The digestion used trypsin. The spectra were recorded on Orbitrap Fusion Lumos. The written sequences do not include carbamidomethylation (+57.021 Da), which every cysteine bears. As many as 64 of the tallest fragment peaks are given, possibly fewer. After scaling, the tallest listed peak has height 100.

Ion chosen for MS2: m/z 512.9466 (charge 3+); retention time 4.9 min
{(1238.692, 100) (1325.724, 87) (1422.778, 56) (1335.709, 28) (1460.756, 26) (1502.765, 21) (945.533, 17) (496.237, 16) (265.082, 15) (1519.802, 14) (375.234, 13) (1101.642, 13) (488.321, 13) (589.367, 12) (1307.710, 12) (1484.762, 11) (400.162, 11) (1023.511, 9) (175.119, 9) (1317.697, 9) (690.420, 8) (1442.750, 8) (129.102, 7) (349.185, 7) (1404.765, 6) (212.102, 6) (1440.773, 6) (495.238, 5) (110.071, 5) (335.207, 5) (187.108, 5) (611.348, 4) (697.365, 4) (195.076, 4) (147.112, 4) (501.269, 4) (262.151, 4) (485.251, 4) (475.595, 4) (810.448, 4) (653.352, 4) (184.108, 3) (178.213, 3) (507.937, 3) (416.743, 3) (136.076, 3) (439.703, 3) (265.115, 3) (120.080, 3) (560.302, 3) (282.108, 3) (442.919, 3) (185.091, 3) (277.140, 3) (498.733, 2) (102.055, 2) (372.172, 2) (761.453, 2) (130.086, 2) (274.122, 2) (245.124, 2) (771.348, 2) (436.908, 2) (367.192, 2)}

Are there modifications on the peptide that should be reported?
No reportable modification.

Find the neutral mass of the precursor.
Taking the proton mass 1.00728 off the m/z and then multiplying by 3 gives 1535.818 Da.

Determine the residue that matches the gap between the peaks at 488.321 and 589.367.
The residue matching the gap of 101.046 is threonine (T), residue mass 101.048.

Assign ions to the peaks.
175.119 y1+ +R, 262.151 y2+ +S, 375.234 y3+ +L, 488.321 y4+ +L, 589.367 y5+ +T, 690.420 y6+ +T, 761.453 y7+ +A, 945.533 y9+ +PS, 1101.642 y10+ +R, 1238.692 y11+ +H, 1325.724 y12+ +S, 1422.778 y13+ +P, 212.102 b2+ +NP, 245.124 y2-NH3+, 611.348 y11-NH3++, 1307.710 y12-H2O+, 1404.765 y13-H2O+, 195.076 b2-NH3+, 282.108 b3-NH3+, 184.108 a2+, 185.091 internal PS, 110.071 imm H

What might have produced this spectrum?
#1 NPSHRPSATTLLSR (near certain)